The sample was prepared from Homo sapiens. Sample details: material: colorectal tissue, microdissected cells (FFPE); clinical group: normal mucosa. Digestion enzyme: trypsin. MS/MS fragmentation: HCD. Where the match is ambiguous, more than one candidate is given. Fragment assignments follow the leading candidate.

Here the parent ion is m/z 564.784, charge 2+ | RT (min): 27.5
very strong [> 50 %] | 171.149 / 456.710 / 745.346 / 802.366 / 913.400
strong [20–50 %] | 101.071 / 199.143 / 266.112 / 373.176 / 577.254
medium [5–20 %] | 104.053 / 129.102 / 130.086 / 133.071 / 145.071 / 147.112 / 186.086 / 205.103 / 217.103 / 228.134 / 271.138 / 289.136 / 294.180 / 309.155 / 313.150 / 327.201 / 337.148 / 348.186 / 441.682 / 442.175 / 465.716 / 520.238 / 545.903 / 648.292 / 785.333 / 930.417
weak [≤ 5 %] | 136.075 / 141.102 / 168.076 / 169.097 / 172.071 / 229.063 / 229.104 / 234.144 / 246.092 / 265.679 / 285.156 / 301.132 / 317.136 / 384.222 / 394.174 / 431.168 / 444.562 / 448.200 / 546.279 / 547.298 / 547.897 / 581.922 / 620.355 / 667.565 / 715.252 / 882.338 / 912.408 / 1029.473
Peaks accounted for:
  147.112 y1+
  234.144 y2+
  348.186 y3+
  520.238 y5+
  577.254 y6+
  648.292 y7+
  745.346 y8+
  373.176 y8++
  802.366 y9+
  930.417 y10+
  465.716 y10++
  199.143 b2+
  327.201 b3+
  384.222 b4+
  129.102 y1-H2O+
  130.086 y1-NH3+
  785.333 y9-NH3+
  912.408 y10-H2O+
  913.400 y10-NH3+
  456.710 y10-H2O++
  171.149 a2+
  141.102 internal PA-CO
  169.097 internal PA
  186.086 internal QG
  228.134 internal VQ
  285.156 internal VQG
  101.071 imm(Q)
Best hit: VVQGPAGGDNSK, 99%
Modifications: none
Bond coverage: 9 of 11
Protein: Unconventional myosin-Ia (MYO1A, Q9UBC5)
Residues: 1016-1027
Order not shown by the fragments: G8-D9